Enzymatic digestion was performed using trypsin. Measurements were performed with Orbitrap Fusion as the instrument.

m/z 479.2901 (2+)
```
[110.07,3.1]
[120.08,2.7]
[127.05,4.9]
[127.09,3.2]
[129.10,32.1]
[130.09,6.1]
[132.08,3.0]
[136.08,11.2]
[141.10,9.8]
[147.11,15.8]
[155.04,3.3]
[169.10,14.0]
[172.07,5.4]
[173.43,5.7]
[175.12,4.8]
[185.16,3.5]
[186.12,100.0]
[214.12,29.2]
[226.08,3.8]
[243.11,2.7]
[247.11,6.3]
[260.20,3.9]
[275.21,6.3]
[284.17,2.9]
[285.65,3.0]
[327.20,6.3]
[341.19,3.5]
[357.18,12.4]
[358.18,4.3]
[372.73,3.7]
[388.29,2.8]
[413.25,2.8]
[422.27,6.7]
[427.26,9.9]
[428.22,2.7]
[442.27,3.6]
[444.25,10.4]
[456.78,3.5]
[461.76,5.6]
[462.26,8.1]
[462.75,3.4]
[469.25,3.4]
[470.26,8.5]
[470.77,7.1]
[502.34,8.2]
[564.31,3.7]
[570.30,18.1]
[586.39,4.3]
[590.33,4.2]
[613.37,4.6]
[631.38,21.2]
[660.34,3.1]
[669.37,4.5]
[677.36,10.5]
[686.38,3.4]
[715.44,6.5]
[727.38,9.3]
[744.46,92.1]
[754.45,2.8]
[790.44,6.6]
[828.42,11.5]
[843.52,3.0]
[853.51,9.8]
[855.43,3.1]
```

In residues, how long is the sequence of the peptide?
The peptide is 8 residues long.

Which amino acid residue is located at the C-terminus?
It is lysine (K).

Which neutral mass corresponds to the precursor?
956.566 Da, which is the difference m/z − 1.00728 multiplied by 2.

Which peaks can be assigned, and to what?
{"y1 +K": 147.11, "y2 +K": 275.21, "y3 +L": 388.29, "y4 +N": 502.34, "y5 +E": 631.38, "y6 +L": 744.46, "y6²⁺": 372.73, "y7 +V": 843.52, "y7²⁺": 422.27, "b2 +NV": 214.12, "b3 +L": 327.20, "y1-H2O": 129.10, "y1-NH3": 130.09, "y5-H2O": 613.37, "a2": 186.12, "precursor-NH3²⁺": 470.77, "int(LEN)": 357.18, "int(LENL)": 470.26}

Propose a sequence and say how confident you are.
NVLENLKK (confidence 0.99)

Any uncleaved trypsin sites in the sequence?
1 found, after K7.

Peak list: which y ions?
y1, y2, y3, y4, y5, y6 and y7.

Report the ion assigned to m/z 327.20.
The peak at m/z 327.20 is assigned to b3, which represents the first 3 residues (NVL), charge 1+.